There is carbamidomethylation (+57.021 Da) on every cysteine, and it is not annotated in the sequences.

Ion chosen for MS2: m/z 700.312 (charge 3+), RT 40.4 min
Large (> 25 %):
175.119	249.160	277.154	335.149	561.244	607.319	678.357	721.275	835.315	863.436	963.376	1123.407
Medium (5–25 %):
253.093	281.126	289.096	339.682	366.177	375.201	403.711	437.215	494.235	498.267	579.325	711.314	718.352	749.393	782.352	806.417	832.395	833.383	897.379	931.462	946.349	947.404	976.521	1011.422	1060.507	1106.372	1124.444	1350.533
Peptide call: HDIAGLAAGGLCQNCPECR (0.99)
Molecular formula: C83H135N29O29S3
Monoisotopic mass: 2097.9143 Da
Matched intensity: 75%
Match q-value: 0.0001
From protein: Molybdopterin molybdenumtransferase (Moth_0932, Q2RJZ0)
Protein positions: 317-335
Precursor neutral mass: 2097.914 Da
Order taken from the database: H1-D2, P16-E17
Peaks accounted for:
561.244	y4
863.436	b10
1123.407	y8
678.357	b7
835.315	y6
721.275	y5
607.319	b6
963.376	y7
335.149	y2
175.119	y1
749.393	b8
976.521	b11
253.093	b2
494.235	b5
403.711	b9(2+)
946.349	y7-NH3
339.682	b7(2+)
375.201	b8(2+)
289.096	int. CQ
579.325	a6
806.417	b9
1106.372	y8-NH3
366.177	b3
281.126	y4(2+)
1350.533	y11
437.215	b4
Likely interfering peptide: YLLNDACVM[+15.9949]TGK [z=2] - b2 277.154, y6 711.314, y7 782.352, y8 897.379, y9 1011.422

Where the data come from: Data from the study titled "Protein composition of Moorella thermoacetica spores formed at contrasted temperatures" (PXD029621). The sample comes from Moorella thermoacetica ATCC 39073. Sample conditions: strain: ATCC 39073; material: spores; treatment: sporulation at 55 °C; medium: meat liver agar; extract: total spore protein extract. Peptides were produced with trypsin as the protease. Spectra from Exactive Plus, fragmentation method HCD.